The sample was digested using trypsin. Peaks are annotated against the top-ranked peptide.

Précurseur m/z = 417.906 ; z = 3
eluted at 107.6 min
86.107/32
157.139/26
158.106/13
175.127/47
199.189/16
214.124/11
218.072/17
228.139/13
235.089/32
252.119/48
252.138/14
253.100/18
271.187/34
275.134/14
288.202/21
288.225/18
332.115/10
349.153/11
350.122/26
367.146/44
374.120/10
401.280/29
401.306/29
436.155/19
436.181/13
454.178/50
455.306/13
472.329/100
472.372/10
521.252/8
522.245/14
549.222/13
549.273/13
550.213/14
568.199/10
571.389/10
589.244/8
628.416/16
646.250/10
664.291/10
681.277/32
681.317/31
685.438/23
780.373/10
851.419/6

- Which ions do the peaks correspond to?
  * 288.202 = y2
* 401.280 = y3
* 472.329 = y4
* 571.389 = y5
* 628.416 = y6
* 685.438 = y7
* 780.373 = b8
* 455.306 = y4-NH3
* 436.155 = b4-H2O

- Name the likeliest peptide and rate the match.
  NHDSIGGVALIR - 99%

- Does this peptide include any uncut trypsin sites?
  Count: 0.

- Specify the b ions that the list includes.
  b8.

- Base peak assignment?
  The signal at m/z 472.329 corresponds to y4, namely the last 4 residues (ALIR), charge 1+.